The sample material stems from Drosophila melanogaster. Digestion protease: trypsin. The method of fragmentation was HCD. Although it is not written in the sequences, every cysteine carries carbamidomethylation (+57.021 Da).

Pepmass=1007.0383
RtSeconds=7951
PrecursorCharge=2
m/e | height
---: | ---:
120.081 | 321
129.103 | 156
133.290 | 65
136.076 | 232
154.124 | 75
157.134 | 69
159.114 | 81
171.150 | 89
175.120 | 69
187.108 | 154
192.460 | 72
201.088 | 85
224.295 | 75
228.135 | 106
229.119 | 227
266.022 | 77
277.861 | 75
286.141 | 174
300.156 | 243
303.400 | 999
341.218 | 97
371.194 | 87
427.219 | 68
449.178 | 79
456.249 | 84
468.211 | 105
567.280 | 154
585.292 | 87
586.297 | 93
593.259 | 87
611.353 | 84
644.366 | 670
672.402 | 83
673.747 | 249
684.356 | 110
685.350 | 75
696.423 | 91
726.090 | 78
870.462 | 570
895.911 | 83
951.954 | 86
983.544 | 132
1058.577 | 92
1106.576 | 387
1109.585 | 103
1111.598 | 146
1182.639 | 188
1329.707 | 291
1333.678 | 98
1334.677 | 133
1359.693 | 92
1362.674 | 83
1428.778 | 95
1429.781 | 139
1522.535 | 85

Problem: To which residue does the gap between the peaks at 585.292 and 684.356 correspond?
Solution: Gap: 99.064 | Match: valine (V) | Residue mass: 99.068

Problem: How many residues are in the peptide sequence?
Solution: A total of 19 residues.

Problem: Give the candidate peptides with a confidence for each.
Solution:
  EALGDVVFAQLPEPGTELK, probability 99%

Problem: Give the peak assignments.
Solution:
120.081	imm(F)
129.103	y1-H2O
201.088	b2
286.141	internal-LGD
371.194	b4
468.211	b5-H2O
567.280	b6-H2O
585.292	b6
644.366	y6
684.356	b7
870.462	y8
983.544	y9
1111.598	y10
1182.639	y11
1329.707	y12
1428.778	y13
1429.781	y13+i

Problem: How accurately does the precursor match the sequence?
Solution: By calculation the m/z is 1007.0306, which means an error of +7.7 ppm.

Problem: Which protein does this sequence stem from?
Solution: Glycine cleavage system H protein, mitochondrial (ppl, Q9U616), residues 68 to 86.